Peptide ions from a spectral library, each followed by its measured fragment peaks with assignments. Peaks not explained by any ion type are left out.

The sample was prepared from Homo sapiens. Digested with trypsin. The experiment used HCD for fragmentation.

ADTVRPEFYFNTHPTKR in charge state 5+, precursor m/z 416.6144
> 158.092 5 <y1-NH3>;
> 159.076 17 <a2>;
> 171.113 8 <internal PT-CO>;
> 173.128 9 <internal TV-CO>;
> 175.119 40 <y1>;
> 183.113 4 <internal TV-H2O>;
> 187.071 14 <b2>;
> 188.103 4 <internal NT-CO>;
> 199.107 7 <internal PT>;
> 201.123 7 <internal TV>;
> 216.097 5 <internal NT>;
> 221.103 4 <internal TH-H2O>;
> 227.103 7 <internal PE>;
> 235.118 5 <internal HP>;
> 239.114 10 <internal TH>;
> 262.118 4 <internal FN>;
> 319.690 4 <y5²⁺>;
> 404.263 8 <y3>;
> 418.723 4 <y7-NH3²⁺>;
> 454.276 5 <internal TVRP>;
> 482.273 5 <internal VRPE>;
> 483.303 4 <y4-H2O>;
> 484.287 7 <y4-NH3>;
> 501.314 100 <y4>;
> 638.373 13 <y5>;
> 739.420 7 <y6>;
> 751.371 6 <b7-H2O>;
> 769.383 29 <b7>;
> 853.462 4 <y7>;
> 888.456 6 <a8>;
> 916.451 18 <b8>
Posterior probability: 0.99